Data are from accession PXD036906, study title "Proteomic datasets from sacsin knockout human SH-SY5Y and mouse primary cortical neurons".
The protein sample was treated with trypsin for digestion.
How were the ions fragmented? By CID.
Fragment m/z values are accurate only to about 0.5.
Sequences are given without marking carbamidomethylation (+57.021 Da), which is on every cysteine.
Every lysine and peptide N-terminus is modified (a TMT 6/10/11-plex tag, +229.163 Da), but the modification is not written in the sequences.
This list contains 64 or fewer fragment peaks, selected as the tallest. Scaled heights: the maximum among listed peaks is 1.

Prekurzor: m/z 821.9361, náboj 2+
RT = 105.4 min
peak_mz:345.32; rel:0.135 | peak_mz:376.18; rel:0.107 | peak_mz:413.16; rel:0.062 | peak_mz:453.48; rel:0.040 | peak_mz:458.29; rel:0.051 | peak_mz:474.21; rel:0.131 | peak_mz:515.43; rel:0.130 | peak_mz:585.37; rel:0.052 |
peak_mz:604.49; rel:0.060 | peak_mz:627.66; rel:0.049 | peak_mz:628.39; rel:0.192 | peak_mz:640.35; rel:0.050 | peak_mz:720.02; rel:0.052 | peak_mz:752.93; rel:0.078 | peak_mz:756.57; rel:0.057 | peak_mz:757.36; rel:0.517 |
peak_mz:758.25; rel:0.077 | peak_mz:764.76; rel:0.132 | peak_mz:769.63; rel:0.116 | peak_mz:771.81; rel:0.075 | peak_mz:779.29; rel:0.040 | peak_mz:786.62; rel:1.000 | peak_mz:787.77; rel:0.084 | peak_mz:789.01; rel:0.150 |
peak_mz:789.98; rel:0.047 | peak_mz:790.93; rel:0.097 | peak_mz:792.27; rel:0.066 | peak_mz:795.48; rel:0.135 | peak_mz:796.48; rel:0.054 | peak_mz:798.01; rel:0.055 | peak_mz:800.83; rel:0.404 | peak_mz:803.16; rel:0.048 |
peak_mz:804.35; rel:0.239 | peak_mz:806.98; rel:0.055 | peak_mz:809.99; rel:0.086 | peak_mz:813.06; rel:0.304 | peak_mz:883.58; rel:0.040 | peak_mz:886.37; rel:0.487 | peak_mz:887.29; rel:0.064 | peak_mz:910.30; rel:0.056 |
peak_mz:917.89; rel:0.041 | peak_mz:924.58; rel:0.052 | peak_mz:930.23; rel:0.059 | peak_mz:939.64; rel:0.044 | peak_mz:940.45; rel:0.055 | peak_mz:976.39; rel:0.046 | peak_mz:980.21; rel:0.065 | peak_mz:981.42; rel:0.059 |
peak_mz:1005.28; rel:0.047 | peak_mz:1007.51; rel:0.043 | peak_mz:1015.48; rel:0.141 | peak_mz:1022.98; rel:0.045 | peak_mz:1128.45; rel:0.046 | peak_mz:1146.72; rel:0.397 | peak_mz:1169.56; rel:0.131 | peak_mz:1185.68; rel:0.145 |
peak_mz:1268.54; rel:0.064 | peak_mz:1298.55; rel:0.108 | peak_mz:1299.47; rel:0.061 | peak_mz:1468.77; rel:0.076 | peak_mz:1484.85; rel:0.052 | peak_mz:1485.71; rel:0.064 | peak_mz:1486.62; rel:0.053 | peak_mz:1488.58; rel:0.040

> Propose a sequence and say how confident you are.
DLGLEPWEVAER
Estimated confidence: 0.99
Alternatives: none

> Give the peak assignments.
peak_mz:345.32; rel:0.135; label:b1 | peak_mz:376.18; rel:0.107; label:? | peak_mz:413.16; rel:0.062; label:? | peak_mz:453.48; rel:0.040; label:? | peak_mz:458.29; rel:0.051; label:b2 | peak_mz:474.21; rel:0.131; label:y4 | peak_mz:515.43; rel:0.130; label:b3 | peak_mz:585.37; rel:0.052; label:? |
peak_mz:604.49; rel:0.060; label:? | peak_mz:627.66; rel:0.049; label:? | peak_mz:628.39; rel:0.192; label:b4 | peak_mz:640.35; rel:0.050; label:? | peak_mz:720.02; rel:0.052; label:? | peak_mz:752.93; rel:0.078; label:? | peak_mz:756.57; rel:0.057; label:? | peak_mz:757.36; rel:0.517; label:b5 |
peak_mz:758.25; rel:0.077; label:b5 M+1 | peak_mz:764.76; rel:0.132; label:? | peak_mz:769.63; rel:0.116; label:? | peak_mz:771.81; rel:0.075; label:? | peak_mz:779.29; rel:0.040; label:? | peak_mz:786.62; rel:1.000; label:? | peak_mz:787.77; rel:0.084; label:? | peak_mz:789.01; rel:0.150; label:? |
peak_mz:789.98; rel:0.047; label:? | peak_mz:790.93; rel:0.097; label:? | peak_mz:792.27; rel:0.066; label:? | peak_mz:795.48; rel:0.135; label:? | peak_mz:796.48; rel:0.054; label:? | peak_mz:798.01; rel:0.055; label:? | peak_mz:800.83; rel:0.404; label:? | peak_mz:803.16; rel:0.048; label:? |
peak_mz:804.35; rel:0.239; label:? | peak_mz:806.98; rel:0.055; label:? | peak_mz:809.99; rel:0.086; label:? | peak_mz:813.06; rel:0.304; label:precursor-H2O^2 | peak_mz:883.58; rel:0.040; label:? | peak_mz:886.37; rel:0.487; label:y7 | peak_mz:887.29; rel:0.064; label:y7 M+1 | peak_mz:910.30; rel:0.056; label:? |
peak_mz:917.89; rel:0.041; label:? | peak_mz:924.58; rel:0.052; label:? | peak_mz:930.23; rel:0.059; label:? | peak_mz:939.64; rel:0.044; label:? | peak_mz:940.45; rel:0.055; label:? | peak_mz:976.39; rel:0.046; label:? | peak_mz:980.21; rel:0.065; label:? | peak_mz:981.42; rel:0.059; label:? |
peak_mz:1005.28; rel:0.047; label:? | peak_mz:1007.51; rel:0.043; label:? | peak_mz:1015.48; rel:0.141; label:y8 | peak_mz:1022.98; rel:0.045; label:? | peak_mz:1128.45; rel:0.046; label:y9 | peak_mz:1146.72; rel:0.397; label:? | peak_mz:1169.56; rel:0.131; label:b8 | peak_mz:1185.68; rel:0.145; label:y10 |
peak_mz:1268.54; rel:0.064; label:b9 | peak_mz:1298.55; rel:0.108; label:y11 | peak_mz:1299.47; rel:0.061; label:y11 M+1 | peak_mz:1468.77; rel:0.076; label:b11 | peak_mz:1484.85; rel:0.052; label:? | peak_mz:1485.71; rel:0.064; label:? | peak_mz:1486.62; rel:0.053; label:? | peak_mz:1488.58; rel:0.040; label:?

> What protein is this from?
Protocadherin gamma A11 (Pcdhga11, Q91XY8), residues 51 to 62.

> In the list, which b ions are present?
b1, b2, b3, b4, b5, b8, b9 and b11.

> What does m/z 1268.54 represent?
m/z 1268.54 is labelled b9, which refers to the first 9 residues (DLGLEPWEV), charge 1+.

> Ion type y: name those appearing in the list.
y4, y7, y8, y9, y10 and y11.